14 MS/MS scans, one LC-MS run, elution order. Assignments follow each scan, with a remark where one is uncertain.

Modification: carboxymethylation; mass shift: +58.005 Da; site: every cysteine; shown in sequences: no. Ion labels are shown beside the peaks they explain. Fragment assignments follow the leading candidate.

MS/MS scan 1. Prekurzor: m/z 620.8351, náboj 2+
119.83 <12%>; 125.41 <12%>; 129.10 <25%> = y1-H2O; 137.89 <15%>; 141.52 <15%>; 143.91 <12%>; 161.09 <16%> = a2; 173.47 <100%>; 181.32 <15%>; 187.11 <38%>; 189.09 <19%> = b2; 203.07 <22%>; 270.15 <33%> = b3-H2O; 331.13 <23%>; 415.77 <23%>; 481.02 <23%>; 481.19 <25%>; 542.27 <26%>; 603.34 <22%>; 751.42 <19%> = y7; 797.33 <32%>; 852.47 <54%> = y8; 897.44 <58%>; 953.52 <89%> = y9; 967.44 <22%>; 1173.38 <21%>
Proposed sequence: STVTTTTTTVTK
Conf.: 90%
Cleavages seen: 4 of 11

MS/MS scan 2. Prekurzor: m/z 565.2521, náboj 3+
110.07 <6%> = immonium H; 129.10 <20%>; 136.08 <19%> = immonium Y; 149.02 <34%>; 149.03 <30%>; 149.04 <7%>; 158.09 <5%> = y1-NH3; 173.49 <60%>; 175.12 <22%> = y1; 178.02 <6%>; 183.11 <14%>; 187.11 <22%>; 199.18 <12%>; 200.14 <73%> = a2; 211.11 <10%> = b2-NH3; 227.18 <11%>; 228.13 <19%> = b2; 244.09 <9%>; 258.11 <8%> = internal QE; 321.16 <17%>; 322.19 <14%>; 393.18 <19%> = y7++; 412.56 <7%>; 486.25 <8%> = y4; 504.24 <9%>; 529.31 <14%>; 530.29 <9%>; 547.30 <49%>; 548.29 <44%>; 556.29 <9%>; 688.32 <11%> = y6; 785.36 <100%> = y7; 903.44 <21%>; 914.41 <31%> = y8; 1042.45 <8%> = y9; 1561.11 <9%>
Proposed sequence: NLSSSYQEPSDSHSR
Conf.: 90%
Cleavages seen: 7 of 14

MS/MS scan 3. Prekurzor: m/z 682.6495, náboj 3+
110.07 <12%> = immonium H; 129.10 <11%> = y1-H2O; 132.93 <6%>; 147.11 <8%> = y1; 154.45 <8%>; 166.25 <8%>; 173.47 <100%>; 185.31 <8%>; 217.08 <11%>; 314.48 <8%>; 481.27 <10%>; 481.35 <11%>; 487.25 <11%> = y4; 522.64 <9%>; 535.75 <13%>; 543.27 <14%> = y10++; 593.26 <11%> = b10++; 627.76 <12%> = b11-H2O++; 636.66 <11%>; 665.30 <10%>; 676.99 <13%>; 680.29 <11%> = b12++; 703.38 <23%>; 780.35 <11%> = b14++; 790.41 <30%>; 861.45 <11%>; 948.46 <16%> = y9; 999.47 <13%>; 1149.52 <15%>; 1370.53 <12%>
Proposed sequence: SPRPQSFCHSSSISPQDK
Conf.: 90%
Cleavages seen: 6 of 17

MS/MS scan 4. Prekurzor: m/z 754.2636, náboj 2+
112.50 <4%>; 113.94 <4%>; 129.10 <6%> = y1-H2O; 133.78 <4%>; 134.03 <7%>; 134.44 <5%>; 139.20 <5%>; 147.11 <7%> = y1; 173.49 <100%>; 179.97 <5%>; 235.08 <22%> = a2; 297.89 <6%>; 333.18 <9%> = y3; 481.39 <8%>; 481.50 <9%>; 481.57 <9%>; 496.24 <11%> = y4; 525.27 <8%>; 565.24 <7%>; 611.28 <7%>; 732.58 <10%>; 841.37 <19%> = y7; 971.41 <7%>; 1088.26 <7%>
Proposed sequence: TCNCETEDYGEK
Conf.: 90%
Cleavages seen: 4 of 11

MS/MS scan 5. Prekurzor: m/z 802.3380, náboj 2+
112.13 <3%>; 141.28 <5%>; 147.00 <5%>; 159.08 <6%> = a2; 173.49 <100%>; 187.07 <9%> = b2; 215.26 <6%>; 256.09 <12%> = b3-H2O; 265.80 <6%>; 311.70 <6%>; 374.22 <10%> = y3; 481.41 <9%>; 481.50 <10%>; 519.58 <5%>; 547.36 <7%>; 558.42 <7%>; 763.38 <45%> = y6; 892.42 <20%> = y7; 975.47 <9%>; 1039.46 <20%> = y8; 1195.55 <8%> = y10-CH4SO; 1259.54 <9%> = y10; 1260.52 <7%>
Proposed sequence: GESAGYM[Oxidation]EPYEAQR
Conf.: 90%
Cleavages seen: 6 of 13

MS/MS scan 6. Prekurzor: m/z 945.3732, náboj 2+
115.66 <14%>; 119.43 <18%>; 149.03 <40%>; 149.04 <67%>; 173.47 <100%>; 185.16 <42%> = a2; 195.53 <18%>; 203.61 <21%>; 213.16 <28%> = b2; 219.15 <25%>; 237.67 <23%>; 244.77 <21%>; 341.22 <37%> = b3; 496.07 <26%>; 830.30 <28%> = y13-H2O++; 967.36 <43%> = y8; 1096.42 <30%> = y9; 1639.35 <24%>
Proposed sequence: IVQYECEGDTCQEEK
Conf.: 90%
Cleavages seen: 4 of 14

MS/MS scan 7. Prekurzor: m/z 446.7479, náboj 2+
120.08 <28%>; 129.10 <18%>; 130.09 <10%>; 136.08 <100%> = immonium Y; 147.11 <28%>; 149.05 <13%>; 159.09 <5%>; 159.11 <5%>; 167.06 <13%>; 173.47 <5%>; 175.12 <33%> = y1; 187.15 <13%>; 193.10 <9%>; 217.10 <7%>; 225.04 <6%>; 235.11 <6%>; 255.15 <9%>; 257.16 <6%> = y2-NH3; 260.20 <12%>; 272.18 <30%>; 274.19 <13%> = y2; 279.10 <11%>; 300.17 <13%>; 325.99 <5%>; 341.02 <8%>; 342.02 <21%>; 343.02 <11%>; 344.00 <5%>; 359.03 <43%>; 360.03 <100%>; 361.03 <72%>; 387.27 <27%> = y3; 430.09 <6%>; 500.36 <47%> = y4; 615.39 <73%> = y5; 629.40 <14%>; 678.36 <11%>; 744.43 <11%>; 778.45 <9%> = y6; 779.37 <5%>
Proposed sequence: GGYDLLVR
Conf.: 99%
Cleavages seen: 6 of 7

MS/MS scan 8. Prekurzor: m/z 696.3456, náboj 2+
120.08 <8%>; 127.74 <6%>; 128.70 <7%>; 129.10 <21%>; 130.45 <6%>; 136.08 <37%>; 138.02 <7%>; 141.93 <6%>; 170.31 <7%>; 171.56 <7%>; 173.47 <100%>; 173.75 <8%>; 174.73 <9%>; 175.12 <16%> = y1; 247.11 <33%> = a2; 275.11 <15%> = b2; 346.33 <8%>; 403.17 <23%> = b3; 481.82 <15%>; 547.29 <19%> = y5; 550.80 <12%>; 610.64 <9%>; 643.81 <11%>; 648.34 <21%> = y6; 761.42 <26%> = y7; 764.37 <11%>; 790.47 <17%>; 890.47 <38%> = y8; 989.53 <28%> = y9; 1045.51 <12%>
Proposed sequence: CIQVEITPTSSR
Conf.: 99%
Cleavages seen: 7 of 11

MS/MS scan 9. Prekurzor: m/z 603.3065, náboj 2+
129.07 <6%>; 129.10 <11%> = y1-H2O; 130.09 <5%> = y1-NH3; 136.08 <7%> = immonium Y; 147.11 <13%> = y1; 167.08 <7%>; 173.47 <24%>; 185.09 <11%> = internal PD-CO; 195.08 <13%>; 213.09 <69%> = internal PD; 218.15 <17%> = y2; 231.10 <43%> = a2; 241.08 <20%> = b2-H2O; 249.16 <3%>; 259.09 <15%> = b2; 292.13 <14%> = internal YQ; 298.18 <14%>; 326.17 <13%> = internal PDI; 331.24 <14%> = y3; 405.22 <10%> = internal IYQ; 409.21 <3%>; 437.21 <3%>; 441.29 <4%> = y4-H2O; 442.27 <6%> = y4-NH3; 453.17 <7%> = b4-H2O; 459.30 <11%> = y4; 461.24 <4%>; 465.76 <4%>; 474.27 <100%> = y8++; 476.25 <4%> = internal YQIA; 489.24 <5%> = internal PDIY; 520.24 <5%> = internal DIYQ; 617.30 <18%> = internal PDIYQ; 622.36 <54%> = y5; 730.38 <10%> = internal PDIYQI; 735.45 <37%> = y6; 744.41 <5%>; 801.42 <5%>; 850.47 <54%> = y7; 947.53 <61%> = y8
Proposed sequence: EEPDIYQIAK
Conf.: 99%
Cleavages seen: 8 of 9

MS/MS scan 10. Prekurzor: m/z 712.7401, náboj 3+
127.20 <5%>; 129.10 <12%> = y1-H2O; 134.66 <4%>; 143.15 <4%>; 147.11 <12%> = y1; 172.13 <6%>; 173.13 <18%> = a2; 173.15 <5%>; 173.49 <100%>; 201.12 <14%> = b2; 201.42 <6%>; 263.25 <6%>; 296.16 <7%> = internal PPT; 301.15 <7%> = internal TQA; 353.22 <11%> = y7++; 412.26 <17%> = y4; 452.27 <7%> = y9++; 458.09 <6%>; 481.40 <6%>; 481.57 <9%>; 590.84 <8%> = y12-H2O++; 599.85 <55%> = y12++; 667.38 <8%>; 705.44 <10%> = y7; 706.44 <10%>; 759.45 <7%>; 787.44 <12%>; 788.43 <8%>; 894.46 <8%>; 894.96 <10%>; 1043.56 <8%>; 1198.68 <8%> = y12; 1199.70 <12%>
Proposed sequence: TVAPVVTQAAPPTPTPPVPPAK
Conf.: 90%
Cleavages seen: 6 of 21

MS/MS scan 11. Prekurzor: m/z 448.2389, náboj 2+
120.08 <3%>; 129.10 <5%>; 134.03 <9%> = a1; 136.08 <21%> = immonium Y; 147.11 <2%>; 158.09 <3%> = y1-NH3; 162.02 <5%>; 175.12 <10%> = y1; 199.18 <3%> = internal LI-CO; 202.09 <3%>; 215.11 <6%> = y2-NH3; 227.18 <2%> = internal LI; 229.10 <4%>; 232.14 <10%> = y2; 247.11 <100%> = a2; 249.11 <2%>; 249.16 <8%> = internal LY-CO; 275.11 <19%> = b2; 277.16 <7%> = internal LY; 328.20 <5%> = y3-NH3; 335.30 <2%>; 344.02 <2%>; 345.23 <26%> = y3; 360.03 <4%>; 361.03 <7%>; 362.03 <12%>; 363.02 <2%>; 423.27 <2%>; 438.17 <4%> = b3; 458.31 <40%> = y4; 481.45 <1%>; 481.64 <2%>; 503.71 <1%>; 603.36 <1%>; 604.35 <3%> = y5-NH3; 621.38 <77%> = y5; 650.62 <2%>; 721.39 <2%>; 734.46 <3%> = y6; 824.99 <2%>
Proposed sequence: CLYLIGR
Conf.: 99%
Cleavages seen: 6 of 6

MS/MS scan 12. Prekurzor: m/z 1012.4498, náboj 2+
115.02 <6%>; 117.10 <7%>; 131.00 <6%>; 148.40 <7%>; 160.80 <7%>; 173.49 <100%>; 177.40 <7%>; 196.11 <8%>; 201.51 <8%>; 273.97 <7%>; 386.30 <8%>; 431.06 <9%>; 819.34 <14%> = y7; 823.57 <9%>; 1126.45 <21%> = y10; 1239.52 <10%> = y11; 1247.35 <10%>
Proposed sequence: LDQEDALLGSYPVDDGCR
Conf.: 60%

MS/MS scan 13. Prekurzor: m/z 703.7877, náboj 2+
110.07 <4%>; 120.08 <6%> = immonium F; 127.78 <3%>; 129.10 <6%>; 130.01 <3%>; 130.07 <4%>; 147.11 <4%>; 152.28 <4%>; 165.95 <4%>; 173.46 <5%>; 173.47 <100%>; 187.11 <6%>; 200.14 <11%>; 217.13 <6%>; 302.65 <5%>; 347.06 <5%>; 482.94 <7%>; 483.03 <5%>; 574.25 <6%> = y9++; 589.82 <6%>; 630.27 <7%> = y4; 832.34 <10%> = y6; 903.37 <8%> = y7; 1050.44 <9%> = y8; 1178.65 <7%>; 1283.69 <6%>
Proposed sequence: GSDPFASDCFFR
Conf.: 90%
Cleavages seen: 5 of 11

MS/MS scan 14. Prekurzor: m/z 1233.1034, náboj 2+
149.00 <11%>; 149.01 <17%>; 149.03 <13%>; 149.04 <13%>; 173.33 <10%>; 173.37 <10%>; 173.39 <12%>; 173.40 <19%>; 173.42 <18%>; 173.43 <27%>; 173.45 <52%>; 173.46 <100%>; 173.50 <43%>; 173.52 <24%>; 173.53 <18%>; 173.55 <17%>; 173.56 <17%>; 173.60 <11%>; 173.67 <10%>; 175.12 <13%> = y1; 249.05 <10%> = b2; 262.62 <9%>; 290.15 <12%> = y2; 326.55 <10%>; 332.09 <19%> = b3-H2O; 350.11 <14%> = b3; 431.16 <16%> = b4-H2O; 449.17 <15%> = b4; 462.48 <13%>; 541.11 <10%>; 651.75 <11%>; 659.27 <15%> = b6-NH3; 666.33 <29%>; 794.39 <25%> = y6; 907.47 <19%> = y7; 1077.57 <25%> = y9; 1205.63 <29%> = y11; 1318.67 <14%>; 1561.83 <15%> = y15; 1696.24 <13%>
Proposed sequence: SCTVLNVEGDALGAGLLQNYVDR
Conf.: 90%
Cleavages seen: 10 of 22

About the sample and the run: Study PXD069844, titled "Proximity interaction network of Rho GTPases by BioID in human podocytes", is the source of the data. Origin (species): Homo sapiens. Experimental condition: material: immortalized podocytes, streptavidin pulldown; treatment: BioID bait Rac1; genotype: wild type. The peptides result from digestion with trypsin. Instrument: Orbitrap Fusion.